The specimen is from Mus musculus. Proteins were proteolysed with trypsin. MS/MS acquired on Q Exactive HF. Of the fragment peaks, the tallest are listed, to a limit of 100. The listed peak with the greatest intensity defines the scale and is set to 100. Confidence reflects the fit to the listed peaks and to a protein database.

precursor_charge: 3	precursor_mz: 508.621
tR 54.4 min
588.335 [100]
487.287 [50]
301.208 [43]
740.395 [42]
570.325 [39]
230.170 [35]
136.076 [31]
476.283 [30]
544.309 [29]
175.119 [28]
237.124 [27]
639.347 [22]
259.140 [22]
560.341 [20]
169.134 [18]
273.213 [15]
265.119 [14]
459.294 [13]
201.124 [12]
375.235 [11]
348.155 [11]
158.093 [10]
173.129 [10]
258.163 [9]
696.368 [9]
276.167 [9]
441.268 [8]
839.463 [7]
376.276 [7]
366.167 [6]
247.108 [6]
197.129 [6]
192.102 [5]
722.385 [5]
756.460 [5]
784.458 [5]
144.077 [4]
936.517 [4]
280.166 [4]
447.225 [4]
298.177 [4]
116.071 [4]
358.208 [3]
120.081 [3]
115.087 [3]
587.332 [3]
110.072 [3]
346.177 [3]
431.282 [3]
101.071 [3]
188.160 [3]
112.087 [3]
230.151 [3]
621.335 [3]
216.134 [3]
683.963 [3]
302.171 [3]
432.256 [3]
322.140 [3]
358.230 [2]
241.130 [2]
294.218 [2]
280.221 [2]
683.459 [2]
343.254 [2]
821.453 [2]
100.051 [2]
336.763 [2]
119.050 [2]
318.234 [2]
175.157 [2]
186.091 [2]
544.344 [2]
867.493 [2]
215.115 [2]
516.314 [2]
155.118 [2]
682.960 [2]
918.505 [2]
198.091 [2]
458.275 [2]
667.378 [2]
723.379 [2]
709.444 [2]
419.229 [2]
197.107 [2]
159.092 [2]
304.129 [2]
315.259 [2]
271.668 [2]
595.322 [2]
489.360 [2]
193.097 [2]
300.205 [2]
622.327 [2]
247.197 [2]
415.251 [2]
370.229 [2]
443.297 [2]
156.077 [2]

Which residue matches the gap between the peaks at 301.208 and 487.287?
They sit 186.079 apart, and that matches tryptophan (W) (residue mass 186.079).

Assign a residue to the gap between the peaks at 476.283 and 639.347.
The step is 163.064; tyrosine (Y) has residue mass 163.063 and matches it.

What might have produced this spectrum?
[TMT6plex]-AWTPVTYTVTR (99%)

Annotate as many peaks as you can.
immonium R-NH3 (112.087) | immonium Y (136.076) | y(1)-NH3 (158.093) | immonium W (159.092) | internal PV-CO (169.134) | internal VT-CO (173.129) | y(1) (175.119) | internal PV (197.129) | internal VT (201.124) | cleaved tag (230.170) | internal TY-CO (237.124) | internal TY-H2O (247.108) | y(2)-NH3 (259.140) | internal TY (265.119) | a(1) (273.213) | y(2) (276.167) | internal TPV-H2O (280.166) | internal TPV (298.177) | b(1) (301.208) | internal TVT (302.171) | internal TYT-H2O (348.155) | y(3)-NH3 (358.208) | internal TYT (366.167) | y(3) (375.235) | y(4)-H2O (458.275) | a(2) (459.294) | y(4) (476.283) | b(2) (487.287) | a(3) (560.341) | b(3)-H2O (570.325) | b(3) (588.335) | y(5)-H2O (621.335) | y(5)-NH3 (622.327) | y(5) (639.347) | b(4)-H2O (667.378) | y(6)-H2O (722.385) | y(6) (740.395) | a(5) (756.460) | b(5) (784.458) | y(7)-H2O (821.453) | y(7) (839.463) | b(6)-H2O (867.493) | y(8)-H2O (918.505) | y(8) (936.517)

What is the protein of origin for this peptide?
Titin (Ttn, A2ASS6), residues 18451 to 18461.

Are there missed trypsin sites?
It has none.

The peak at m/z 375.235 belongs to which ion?
The peak at m/z 375.235 comes from y(3), that is, the last 3 residues (VTR), charge 1+.

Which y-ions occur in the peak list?
y1, y2, y3, y4, y5, y6, y7 and y8.